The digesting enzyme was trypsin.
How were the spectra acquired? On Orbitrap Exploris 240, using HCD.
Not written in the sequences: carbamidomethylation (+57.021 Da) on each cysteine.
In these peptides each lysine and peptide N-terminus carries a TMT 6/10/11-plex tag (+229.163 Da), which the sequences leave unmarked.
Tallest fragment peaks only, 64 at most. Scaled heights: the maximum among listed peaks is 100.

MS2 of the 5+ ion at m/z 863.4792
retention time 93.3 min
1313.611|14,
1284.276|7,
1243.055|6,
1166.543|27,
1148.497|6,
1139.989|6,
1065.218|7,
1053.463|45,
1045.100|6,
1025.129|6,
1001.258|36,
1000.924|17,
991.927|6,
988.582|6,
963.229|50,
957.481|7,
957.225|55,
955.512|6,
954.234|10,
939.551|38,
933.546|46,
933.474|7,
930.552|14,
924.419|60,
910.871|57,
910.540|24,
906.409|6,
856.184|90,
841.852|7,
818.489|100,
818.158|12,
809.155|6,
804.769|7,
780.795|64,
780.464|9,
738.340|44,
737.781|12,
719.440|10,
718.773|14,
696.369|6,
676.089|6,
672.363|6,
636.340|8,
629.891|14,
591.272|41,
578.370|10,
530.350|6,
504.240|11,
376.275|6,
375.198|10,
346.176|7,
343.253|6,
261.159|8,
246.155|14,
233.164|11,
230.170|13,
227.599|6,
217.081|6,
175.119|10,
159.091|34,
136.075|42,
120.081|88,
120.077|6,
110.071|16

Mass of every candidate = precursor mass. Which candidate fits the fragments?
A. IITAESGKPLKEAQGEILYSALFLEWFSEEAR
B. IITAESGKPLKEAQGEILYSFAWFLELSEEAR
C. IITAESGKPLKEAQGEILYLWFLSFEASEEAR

Choice A, IITAESGKPLKEAQGEILYSALFLEWFSEEAR. Number of matched b and y ions: 22 for A, 16 for B and 14 for C.

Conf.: near certain, 99%
What each peak is:
  175.119 y1 +R
  246.155 y2 +A
  375.198 y3 +E
  504.240 y4 +E
  591.272 y5 +S
  738.340 y6 +F
  924.419 y7 +W
  1053.463 y8 +E
  1166.543 y9 +L
  1313.611 y10 +F
  343.253 b1 +I
  629.891 b8++
  676.089 b13+++
  718.773 b14+++ +Q
  737.781 b15+++ +G
  780.795 b16+++ +E
  818.489 b17+++ +I
  856.184 b18+++ +L
  910.540 b19+++ +Y
  939.551 b20+++ +S
  963.229 b21+++ +A
  1000.924 b22+++ +L
  906.409 y7-H2O
  217.081 internal-ES
  233.164 internal-LF-CO
  261.159 internal-LF
  120.081 Imm-F
  136.075 Imm-Y
  159.091 Imm-W
  230.170 intact tag
  910.871 b19+++ isotope
  1001.258 b22+++ isotope